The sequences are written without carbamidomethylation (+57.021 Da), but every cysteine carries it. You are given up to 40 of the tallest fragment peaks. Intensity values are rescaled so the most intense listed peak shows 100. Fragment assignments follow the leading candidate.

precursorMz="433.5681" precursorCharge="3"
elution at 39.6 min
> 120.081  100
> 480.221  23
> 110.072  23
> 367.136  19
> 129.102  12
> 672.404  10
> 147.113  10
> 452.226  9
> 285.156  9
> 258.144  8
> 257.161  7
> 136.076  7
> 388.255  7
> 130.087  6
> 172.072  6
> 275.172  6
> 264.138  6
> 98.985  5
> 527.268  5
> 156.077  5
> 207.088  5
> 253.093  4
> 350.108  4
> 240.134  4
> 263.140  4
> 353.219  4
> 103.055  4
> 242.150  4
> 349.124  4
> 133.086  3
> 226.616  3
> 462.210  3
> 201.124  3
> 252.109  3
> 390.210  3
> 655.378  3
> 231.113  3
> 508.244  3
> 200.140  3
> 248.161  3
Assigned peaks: 147.113 y1, 275.172 y2, 388.255 y3, 672.404 y6, 253.093 b2, 367.136 b3, 480.221 b4, 129.102 y1-H2O, 130.087 y1-NH3, 257.161 y2-H2O, 258.144 y2-NH3, 655.378 y6-NH3, 349.124 b3-H2O, 350.108 b3-NH3, 462.210 b4-H2O, 452.226 a4, 172.072 internal GN, 242.150 internal LQ, 285.156 internal GNI, 110.072 imm(H), 120.081 imm(F)
Assignment: HN(deam)NIFGNILQK [weak] / HNN(deam)IFGNILQK [very weak]
The fragments leave the site open.
Observed mass: 1297.682 Da

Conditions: Digested with trypsin. The instrument was Q Exactive.